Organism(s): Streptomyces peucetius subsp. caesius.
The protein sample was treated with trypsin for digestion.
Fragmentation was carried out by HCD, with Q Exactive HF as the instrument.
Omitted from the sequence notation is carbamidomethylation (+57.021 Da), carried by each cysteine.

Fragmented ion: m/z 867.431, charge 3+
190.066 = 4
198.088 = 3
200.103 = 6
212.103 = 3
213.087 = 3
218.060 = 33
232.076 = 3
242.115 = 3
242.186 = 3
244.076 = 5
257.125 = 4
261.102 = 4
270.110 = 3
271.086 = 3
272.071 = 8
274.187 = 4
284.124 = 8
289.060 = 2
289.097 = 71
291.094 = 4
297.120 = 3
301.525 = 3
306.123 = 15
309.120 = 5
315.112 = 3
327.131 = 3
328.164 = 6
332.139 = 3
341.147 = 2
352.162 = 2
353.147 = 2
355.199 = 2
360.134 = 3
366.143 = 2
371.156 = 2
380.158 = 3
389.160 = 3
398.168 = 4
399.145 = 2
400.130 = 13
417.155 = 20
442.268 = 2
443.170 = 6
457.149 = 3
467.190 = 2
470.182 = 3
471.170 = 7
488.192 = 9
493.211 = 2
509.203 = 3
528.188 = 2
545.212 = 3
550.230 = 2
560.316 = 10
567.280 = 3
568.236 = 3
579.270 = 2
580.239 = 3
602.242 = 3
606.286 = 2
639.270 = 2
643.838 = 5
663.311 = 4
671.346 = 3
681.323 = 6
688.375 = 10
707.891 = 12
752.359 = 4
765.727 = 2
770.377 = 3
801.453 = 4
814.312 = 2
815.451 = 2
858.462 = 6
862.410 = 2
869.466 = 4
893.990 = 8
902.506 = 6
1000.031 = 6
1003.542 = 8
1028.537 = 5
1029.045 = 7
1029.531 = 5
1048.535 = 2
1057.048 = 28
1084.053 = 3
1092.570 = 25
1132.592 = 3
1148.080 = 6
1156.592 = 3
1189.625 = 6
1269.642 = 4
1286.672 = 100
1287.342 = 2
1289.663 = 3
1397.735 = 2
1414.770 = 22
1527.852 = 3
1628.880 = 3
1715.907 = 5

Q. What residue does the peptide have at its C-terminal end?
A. R (arginine).

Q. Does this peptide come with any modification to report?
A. No, nothing to report.

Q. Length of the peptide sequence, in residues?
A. Residue count: 26.

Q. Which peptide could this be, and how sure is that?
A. CGAQAGGPDASTIKPGETTIQGQVTR (very high)

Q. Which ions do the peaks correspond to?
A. 1286.672 = y12 | 289.097 = b3 | 218.060 = b2 | 1057.048 = y21²⁺ | 1092.570 = y22²⁺ | 1414.770 = y13 | 417.155 = b4 | 400.130 = b4-NH3 | 707.891 = y13²⁺ | 688.375 = y6 | 560.316 = y5 | 488.192 = b5 | 284.124 = int PDA | 1003.542 = y9 | 893.990 = y17²⁺ | 1029.045 = y20²⁺ 13C | 471.170 = b5-NH3 | 858.462 = y16²⁺ | 902.506 = y8 | 1148.080 = y23-NH3²⁺ | 1189.625 = y11 | 328.164 = int GAQA | 1000.031 = y19²⁺ | 200.103 = int AQ | 643.838 = y12²⁺ | 1028.537 = y20²⁺ | 1715.907 = y16 | 257.125 = int GAQ | 190.066 = a2 | 261.102 = a3 | 801.453 = y7 | 1269.642 = y12-NH3 | 1156.592 = y23²⁺ | 671.346 = y6-NH3 | 242.186 = int IK | 602.242 = b7 | 1527.852 = y14 | 213.087 = int PD | 271.086 = b3-H2O | 545.212 = b6 | 389.160 = a4 | 1132.592 = y10 | 212.103 = int GGP | 327.131 = int GGPD | 470.182 = b5-H2O | 270.110 = int GPD | 1084.053 = y22-NH3²⁺ | 1628.880 = y15 | 371.156 = int PDAS | 399.145 = b4-H2O | 1048.535 = y21-NH3²⁺ | 1397.735 = y13-NH3 | 814.312 = b9 | 341.147 = int GPDA | 528.188 = b6-NH3

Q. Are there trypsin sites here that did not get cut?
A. None.